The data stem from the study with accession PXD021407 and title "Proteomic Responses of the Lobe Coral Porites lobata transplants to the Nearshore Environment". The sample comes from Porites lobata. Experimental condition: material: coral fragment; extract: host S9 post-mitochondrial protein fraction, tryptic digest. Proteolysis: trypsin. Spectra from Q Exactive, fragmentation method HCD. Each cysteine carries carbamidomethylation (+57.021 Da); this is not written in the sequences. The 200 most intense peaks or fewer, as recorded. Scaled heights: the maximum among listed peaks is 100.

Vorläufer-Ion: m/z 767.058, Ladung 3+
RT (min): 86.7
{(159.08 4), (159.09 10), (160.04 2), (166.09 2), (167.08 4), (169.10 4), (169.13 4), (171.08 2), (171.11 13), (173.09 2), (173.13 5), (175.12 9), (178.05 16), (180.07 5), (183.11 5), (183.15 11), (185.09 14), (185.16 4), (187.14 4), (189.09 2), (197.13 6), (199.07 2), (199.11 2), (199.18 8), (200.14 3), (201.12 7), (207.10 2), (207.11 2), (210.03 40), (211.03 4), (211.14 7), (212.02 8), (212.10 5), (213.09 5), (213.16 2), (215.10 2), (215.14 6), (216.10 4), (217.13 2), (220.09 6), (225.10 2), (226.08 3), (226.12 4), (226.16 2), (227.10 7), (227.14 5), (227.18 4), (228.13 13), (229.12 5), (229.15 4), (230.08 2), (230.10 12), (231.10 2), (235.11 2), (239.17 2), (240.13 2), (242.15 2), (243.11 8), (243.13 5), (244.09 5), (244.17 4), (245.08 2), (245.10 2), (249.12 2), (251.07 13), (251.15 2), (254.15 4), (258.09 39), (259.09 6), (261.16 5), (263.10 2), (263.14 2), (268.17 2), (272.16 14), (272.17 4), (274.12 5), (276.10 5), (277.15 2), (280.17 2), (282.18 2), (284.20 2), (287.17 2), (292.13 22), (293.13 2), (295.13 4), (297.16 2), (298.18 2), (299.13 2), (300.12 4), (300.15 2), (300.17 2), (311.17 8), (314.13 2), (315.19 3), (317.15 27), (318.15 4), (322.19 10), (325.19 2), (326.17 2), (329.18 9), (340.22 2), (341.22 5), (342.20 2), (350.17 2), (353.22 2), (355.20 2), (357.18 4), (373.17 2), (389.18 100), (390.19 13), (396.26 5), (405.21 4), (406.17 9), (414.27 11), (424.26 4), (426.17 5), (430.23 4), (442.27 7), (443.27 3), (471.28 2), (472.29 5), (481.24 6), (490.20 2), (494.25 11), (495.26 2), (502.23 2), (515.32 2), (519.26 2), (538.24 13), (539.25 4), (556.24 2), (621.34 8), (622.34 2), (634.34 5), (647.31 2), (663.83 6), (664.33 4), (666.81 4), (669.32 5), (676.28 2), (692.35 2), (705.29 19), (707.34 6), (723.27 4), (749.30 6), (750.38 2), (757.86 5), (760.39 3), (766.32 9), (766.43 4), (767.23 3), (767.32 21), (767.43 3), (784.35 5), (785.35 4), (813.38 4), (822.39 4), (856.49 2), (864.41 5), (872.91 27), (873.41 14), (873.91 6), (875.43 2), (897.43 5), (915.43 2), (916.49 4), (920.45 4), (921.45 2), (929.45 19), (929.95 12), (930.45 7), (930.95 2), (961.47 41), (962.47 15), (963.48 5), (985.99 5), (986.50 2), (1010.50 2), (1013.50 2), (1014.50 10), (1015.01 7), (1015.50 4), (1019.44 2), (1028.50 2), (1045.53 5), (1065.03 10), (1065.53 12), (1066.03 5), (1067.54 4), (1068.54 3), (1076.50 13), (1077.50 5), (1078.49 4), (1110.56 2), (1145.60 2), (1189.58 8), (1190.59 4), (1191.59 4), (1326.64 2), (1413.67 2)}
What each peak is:
mz,ion
171.11,b2
175.12,y1
226.12,y3++
244.17,a3
254.15,b3-H2O
272.16,b3
284.20,internal GLI
300.15,internal EGI
311.17,y5++
322.19,y2
326.17,internal LDP
329.18,b4
414.27,a5
424.26,b5-H2O
442.27,b5
443.27,b5 isotope
481.24,y8++
621.34,y5
622.34,y5 isotope
663.83,y11++
664.33,y11++ isotope
707.34,y12++
750.38,y6
757.86,y13++
813.38,y14-H2O++
822.39,y14++
872.91,y15++
873.41,y15++ isotope
873.91,y15++ 2nd isotope
920.45,y16-H2O++
929.45,y16++
929.95,y16++ isotope
930.45,y16++ 2nd isotope
930.95,y16++ 3rd isotope
961.47,y8
962.47,y8 isotope
963.48,y8 2nd isotope
985.99,y17++
986.50,y17++ isotope
1014.50,y18++
1015.01,y18++ isotope
1015.50,y18++ 2nd isotope
1065.03,y19++
1065.53,y19++ isotope
1066.03,y19++ 2nd isotope
1076.50,y9
1077.50,y9 isotope
1189.58,y10
1190.59,y10 isotope
1191.59,y10 2nd isotope
1326.64,y11
1413.67,y12
Best match: GITGLITETSHLDPNEGIEFR [0.99]
Modifications: none; Theoretical neutral mass: 2298.1492 Da; Intensity explained: 32%; From protein: Citrate synthase (PLOB_00007253, A0ABN8QJX9); Protein positions: 82-102; Protein's organism: Porites lobata; Order not shown by the fragments: G1-I2, P14-N15, G17-I18